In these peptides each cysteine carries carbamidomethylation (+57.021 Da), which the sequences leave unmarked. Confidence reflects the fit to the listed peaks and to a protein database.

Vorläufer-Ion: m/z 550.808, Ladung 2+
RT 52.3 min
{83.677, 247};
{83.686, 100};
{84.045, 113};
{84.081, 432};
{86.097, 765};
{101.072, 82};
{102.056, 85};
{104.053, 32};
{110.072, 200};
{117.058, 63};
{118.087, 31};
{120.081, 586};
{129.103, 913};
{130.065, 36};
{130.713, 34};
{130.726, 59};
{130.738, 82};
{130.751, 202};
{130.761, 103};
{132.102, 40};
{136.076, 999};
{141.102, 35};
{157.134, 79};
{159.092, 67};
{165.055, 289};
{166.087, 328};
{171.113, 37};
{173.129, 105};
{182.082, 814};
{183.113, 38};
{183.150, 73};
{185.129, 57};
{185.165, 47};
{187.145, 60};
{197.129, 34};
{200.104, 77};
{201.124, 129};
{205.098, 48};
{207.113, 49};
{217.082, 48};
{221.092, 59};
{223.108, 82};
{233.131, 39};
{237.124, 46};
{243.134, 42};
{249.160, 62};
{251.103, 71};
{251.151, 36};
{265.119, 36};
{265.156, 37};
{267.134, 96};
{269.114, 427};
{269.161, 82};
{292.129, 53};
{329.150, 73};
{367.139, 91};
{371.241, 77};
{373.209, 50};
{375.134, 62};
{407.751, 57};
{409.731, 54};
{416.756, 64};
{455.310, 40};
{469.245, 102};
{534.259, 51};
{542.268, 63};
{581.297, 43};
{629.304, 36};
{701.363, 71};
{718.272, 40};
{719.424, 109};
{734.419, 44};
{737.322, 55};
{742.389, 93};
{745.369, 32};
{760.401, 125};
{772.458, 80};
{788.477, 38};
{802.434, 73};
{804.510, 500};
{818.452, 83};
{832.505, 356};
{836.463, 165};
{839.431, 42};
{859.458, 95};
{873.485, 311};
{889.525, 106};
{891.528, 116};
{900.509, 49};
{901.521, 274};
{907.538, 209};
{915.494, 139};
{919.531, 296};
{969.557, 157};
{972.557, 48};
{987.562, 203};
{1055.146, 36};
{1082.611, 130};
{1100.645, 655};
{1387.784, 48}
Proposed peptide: GKLRYTLSY (0.99)
PTMs: none
Chemical formula: C51H81N13O14
Calculated mass: 1099.6026 Da
Share of listed intensity explained: 37%
Cleavages seen: 5 of 8
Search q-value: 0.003
Protein: Basement membrane-specific heparan sulfate proteoglycan core protein (HSPG2, P98160)
Protein positions: 1413-1421
Organism: Homo sapiens
Residues whose order the peaks leave open: G1-K2, L3-R4, Y5-T6
What each peak is: 84.081 = immonium K-NH3, 86.097 = immonium L/I, 136.076 = immonium Y, 182.082 = y1, 251.103 = y2-H2O, 269.114 = y2, 407.751 = b7-H2O++, 416.756 = b7++, 455.310 = b4, 719.424 = b6, 804.510 = a7, 832.505 = b7, 901.521 = b8-H2O, 915.494 = y7, 919.531 = b8
Likely interfering peptide: KVLSKEFHL [z=2] - 132.102 = y1, 269.161 = y2, 760.401 = y6, 873.485 = y7, 969.557 = b8, 972.557 = y8

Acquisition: Taxonomy: Homo sapiens. No protease was added before measurement. The measurements were made on Q Exactive HF.